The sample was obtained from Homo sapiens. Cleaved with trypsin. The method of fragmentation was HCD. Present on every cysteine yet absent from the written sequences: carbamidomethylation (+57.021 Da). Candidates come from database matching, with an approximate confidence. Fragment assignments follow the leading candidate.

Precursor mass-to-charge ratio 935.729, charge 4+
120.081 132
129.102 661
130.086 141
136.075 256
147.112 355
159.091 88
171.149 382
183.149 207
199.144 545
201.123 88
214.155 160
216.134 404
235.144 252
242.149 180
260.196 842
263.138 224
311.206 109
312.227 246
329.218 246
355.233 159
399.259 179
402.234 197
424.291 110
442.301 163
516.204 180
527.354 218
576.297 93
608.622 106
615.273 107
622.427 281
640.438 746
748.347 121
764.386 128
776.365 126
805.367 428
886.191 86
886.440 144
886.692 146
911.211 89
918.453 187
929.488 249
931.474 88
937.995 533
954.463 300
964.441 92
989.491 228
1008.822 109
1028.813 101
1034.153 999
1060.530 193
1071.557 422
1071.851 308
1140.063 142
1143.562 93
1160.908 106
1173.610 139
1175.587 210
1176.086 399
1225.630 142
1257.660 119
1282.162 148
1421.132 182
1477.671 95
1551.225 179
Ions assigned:
y1 +K	147.112
y2 +L	260.196
y13++	776.365
y27+++	1034.153
y28+++ +L	1071.851
y30+++ +SK	1143.562
y31++++ +L	886.191
b2 +VV	199.144
b3 +L	312.227
b4 +S	399.259
b5 +K	527.354
b6 +L	640.438
b31+++	1160.908
y1-H2O	129.102
y1-NH3	130.086
b6-H2O	622.427
b22-NH3++	1225.630
a2	171.149
precursor-NH3++++	931.474
LS internal	201.123
SK internal	216.134
LSK-H2O internal	311.206
LSK internal	329.218
LSKL internal	442.301
immonium F	120.081
immonium Y	136.075
y31++++ 13C	886.440
y31++++ 13C2	886.692
Best match: VVLSKLPIGDVATQYFADRDMFCAGRVPEEDLK, probability 90%
PTMs: only the fixed ones; Share of listed intensity explained: 55%; Backbone bonds with an ion: 8 of 32; Source protein: T-complex protein 1 subunit eta (CCT7, Q99832); Observed mass: 3738.887 Da; Order not fixed by the main ion series: P7-D20, M21-D31